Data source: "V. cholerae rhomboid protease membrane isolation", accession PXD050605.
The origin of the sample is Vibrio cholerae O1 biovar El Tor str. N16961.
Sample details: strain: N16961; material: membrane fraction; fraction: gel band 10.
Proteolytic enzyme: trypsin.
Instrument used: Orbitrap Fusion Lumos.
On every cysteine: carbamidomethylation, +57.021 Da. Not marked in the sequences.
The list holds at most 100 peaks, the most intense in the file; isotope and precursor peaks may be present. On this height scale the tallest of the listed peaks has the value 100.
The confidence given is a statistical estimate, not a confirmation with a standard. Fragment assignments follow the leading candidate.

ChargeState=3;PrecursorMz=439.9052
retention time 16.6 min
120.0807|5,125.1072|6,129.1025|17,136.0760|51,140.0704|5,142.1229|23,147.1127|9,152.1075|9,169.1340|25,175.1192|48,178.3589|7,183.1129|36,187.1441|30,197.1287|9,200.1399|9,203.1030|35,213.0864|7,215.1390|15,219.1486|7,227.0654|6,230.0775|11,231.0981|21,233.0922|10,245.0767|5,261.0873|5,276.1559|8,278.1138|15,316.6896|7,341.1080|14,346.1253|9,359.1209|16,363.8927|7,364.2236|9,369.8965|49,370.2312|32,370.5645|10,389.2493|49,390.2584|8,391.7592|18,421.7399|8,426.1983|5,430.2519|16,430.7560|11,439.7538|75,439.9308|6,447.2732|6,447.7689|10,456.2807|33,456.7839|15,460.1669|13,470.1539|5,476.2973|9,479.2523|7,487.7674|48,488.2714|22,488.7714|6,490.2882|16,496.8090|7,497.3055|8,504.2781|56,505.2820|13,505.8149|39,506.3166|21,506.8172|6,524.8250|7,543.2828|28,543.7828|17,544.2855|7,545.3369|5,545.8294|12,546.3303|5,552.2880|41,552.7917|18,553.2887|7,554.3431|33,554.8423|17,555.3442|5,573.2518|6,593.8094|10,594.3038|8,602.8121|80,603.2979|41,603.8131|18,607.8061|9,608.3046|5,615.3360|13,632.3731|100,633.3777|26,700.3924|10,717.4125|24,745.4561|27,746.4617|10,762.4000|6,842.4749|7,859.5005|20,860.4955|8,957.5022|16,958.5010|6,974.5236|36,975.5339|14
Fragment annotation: 175.1192: y(1) | 187.1441: a(2) | 197.1287: b(2)-H2O | 203.1030: int. TE-CO | 213.0864: int. TE-H2O | 215.1390: b(2) | 227.0654: int. ED-H2O | 230.0775: int. DN | 231.0981: int. TE | 245.0767: int. ED | 316.6896: y(5)(2+) | 341.1080: int. EDN-H2O | 346.1253: int. TED | 359.1209: int. EDN | 364.2236: y(6)-H2O(2+) | 389.2493: y(3) | 421.7399: y(7)-NH3(2+) | 430.2519: y(7)(2+) | 430.7560: y(7)(2+) M+1 | 460.1669: int. TEDN | 479.2523: y(8)-NH3(2+) | 487.7674: y(8)(2+) | 488.2714: y(8)(2+) M+1 | 488.7714: y(8)(2+) M+2 | 504.2781: y(4) | 505.2820: y(4) M+1 | 543.2828: y(9)-H2O(2+) | 543.7828: y(9)-H2O(2+) M+1 | 544.2855: y(9)-H2O(2+) M+2 | 552.2880: y(9)(2+) | 552.7917: y(9)(2+) M+1 | 553.2887: y(9)(2+) M+2 | 573.2518: b(5) | 593.8094: y(10)-H2O(2+) | 594.3038: y(10)-NH3(2+) | 602.8121: y(10)(2+) | 632.3731: y(5) | 633.3777: y(5) M+1 | 745.4561: y(6) | 746.4617: y(6) M+1 | 842.4749: y(7)-NH3 | 859.5005: y(7) | 957.5022: y(8)-NH3 | 958.5010: y(8)-NH3 M+1 | 974.5236: y(8) | 975.5339: y(8) M+1
First choice: LTEDNIKDTLR (confidence 99%)
Mods: none
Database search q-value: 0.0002
Precursor neutral mass: 1316.694 Da
Residues the ladder does not order: T9-L10